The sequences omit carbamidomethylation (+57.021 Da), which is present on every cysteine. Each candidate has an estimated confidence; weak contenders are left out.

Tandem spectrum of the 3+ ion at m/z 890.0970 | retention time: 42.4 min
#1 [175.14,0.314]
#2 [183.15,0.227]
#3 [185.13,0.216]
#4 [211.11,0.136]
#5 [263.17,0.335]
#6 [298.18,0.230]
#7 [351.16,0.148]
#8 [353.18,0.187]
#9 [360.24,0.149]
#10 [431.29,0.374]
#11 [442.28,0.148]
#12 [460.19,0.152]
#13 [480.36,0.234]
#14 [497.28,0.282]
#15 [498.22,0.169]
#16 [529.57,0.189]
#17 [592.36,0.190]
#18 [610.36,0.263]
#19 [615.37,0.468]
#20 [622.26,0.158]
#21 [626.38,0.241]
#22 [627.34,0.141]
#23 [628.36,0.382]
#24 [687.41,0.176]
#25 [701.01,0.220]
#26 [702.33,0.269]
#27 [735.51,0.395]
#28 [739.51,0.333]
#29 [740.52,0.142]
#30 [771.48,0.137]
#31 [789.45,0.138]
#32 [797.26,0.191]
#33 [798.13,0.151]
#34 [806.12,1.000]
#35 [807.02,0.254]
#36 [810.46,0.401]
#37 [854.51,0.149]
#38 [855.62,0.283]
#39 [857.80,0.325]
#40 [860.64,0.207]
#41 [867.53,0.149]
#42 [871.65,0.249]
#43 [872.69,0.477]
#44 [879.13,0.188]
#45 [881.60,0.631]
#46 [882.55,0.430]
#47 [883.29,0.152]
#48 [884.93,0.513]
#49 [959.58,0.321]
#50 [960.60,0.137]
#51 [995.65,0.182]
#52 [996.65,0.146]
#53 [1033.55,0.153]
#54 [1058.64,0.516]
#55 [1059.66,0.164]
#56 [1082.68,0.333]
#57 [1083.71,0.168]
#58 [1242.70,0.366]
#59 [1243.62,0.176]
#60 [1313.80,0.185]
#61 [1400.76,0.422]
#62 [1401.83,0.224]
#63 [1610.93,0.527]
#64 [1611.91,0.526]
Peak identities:
175.14 → y1+
360.24 → y3+
480.36 → y4-NH3+ or b9++
497.28 → y4+
615.37 → b5+
626.38 → y5+
701.01 → y13++
702.33 → b6+
739.51 → y6+
740.52 → y6+ isotope
771.48 → b7-H2O+
789.45 → b7+
806.12 → y15++
810.46 → y7+
855.62 → y16++
881.60 → y8+
882.55 → y8+ isotope
959.58 → b9+
960.60 → b9+ isotope
995.65 → y9+
996.65 → y9+ isotope
1058.64 → b10+
1059.66 → b10+ isotope
1082.68 → y10+
1083.71 → y10+ isotope
1242.70 → y11+
1243.62 → y11+ isotope
1313.80 → y12+
1400.76 → y13+
1401.83 → y13+ isotope
1610.93 → y15+
1611.91 → y15+ isotope
Candidate sequences:
- NQEKDSSVAVPLSACSNAALEHANR, very strong, 99%
PTMs: only the fixed ones
Formula: C108H178N36O41S
Theoretical neutral mass: 2667.2671 Da
Precursor mass error: +0.8 ppm
Intensity explained: 58%
Cleavages seen: 17 of 24
Species: Toxoplasma gondii
Observed mass: 2667.269 Da
Residues the ladder does not order: N1-D5, V8-A9, P11-L12, A23-N24

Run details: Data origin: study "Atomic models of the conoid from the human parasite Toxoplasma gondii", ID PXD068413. Species sampled: Toxoplasma gondii. Protease for the digest: trypsin. Data acquired on Orbitrap Eclipse. Fragments were measured at unit resolution, so match them within 0.5 m/z.